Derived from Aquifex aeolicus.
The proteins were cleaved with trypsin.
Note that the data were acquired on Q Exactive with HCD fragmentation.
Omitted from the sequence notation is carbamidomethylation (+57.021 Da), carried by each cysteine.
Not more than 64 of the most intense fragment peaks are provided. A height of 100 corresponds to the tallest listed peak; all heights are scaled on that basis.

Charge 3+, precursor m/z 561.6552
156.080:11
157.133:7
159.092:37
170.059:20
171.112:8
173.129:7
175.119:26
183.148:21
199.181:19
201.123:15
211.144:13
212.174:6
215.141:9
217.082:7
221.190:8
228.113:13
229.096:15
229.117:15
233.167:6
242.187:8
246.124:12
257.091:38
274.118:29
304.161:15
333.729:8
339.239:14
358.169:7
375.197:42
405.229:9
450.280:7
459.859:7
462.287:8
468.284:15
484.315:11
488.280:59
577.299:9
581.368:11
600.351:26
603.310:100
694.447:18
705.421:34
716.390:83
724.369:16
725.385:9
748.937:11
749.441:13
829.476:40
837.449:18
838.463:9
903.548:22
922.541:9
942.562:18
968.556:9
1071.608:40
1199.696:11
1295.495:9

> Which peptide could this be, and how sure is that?
WSPIKEILLDIAER, probability 0.99

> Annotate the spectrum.
159.092  imm(W)
175.119  y1
183.148  internal PI-CO
201.123  internal LD-CO
211.144  internal PI
229.117  internal LD
242.187  internal IK
246.124  a2
274.118  b2
304.161  y2
339.239  internal PIK
358.169  y3-NH3
375.197  y3
468.284  internal PIKE
484.315  internal IKEI
488.280  y4
581.368  internal PIKEI
600.351  y10++
603.310  y5
694.447  internal PIKEIL
705.421  y12++
716.390  y6
724.369  b6-NH3
748.937  y13++
749.441  y13++ M+1
829.476  y7
837.449  b7-NH3
942.562  y8
1071.608  y9
1199.696  y10

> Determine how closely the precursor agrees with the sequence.
Theoretical m/z = 561.6540, thus error = +2.1 ppm.

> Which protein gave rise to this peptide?
ATP-binding protein (EYH37_03520, A0A9D0YPS1), residues 478 to 491.

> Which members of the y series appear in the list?
y1, y2, y3, y4, y5, y6, y7, y8, y9, y10, y12 and y13.